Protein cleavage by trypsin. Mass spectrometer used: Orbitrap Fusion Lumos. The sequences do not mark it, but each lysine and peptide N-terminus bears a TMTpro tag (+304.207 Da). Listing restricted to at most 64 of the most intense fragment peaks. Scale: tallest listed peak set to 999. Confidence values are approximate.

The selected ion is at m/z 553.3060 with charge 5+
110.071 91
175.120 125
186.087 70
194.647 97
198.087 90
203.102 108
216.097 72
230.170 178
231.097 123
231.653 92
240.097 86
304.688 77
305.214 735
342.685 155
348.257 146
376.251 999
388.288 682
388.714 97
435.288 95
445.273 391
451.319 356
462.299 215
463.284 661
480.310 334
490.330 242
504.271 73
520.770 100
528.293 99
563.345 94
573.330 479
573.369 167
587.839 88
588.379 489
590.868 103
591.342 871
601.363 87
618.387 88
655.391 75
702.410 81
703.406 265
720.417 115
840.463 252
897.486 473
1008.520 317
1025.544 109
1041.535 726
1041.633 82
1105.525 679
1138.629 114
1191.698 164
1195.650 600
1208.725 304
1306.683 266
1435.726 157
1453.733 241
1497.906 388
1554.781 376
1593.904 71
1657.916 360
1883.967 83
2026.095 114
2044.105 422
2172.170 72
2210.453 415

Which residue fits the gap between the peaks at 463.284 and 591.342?
A gap of 128.058 fits glutamine (Q), residue mass 128.059.

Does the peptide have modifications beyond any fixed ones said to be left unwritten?
No.

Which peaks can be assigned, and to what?
Imm-H at 110.071, internal-QG at 186.087, internal-SQ-H2O at 198.087, internal-TE-CO at 203.102, internal-SQ at 216.097, internal-TE at 231.097, tag ion at 305.214, a1 at 348.257, b1 at 376.251, a2 at 435.288, b2-H2O at 445.273, y1 at 451.319, b2 at 463.284, internal-GK at 490.330, y6-H2O++ at 504.271, a3 at 563.345, b3-H2O at 573.330, y2 at 588.379, b3 at 591.342, internal-QGK at 618.387, b7++ at 655.391, y3 at 703.406, internal-GKTE at 720.417, y4 at 840.463, y5 at 897.486, y6-NH3 at 1008.520, y6 at 1025.544, y7 at 1138.629, b6-NH3 at 1191.698, y8 at 1195.650, b6 at 1208.725, y9-H2O at 1306.683, y10-H2O at 1435.726, y10 at 1453.733, y11 at 1554.781, y13-H2O at 2026.095, y13 at 2044.105, y14 at 2172.170

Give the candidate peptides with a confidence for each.
ASQQGKTEEGLQGHDHK
Probability: 0.99

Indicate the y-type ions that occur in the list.
y1, y2, y3, y4, y5, y6, y7, y8, y10, y11, y13 and y14.

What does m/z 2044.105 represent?
Assignment for m/z 2044.105: y13, i.e. the last 13 residues (GKTEEGLQGHDHK), charge 1+.

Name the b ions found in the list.
b1, b2, b3, b6 and b7.

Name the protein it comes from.
Complex I intermediate-associated protein 30, mitochondrial (Ndufaf1, Q9CWX2), residues 50 to 66.